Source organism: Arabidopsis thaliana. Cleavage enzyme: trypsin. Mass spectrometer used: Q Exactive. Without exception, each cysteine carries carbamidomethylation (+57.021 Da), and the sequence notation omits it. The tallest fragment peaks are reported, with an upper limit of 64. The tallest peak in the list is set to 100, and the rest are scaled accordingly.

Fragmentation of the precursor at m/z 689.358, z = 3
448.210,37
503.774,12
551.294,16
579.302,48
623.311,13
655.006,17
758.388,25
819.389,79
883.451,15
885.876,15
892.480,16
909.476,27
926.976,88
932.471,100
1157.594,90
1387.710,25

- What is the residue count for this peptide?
  17 amino acid residues.

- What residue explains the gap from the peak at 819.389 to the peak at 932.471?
  The interval measures 113.082 and matches leucine or isoleucine (L/I), residue mass 113.084.

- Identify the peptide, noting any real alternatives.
  NVSHLKTEPQLELEWDK
Match confidence: 0.99

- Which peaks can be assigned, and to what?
  y3 (448.210); b9^2 (503.774); b5 (551.294); y9^2 (579.302); y12^2 (758.388); y6 (819.389); y14^2 (883.451); b8 (909.476); y15^2 (926.976); y7 (932.471); y9 (1157.594)

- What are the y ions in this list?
  y3, y6, y7, y9, y12, y14 and y15.

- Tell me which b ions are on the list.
  b5, b8 and b9.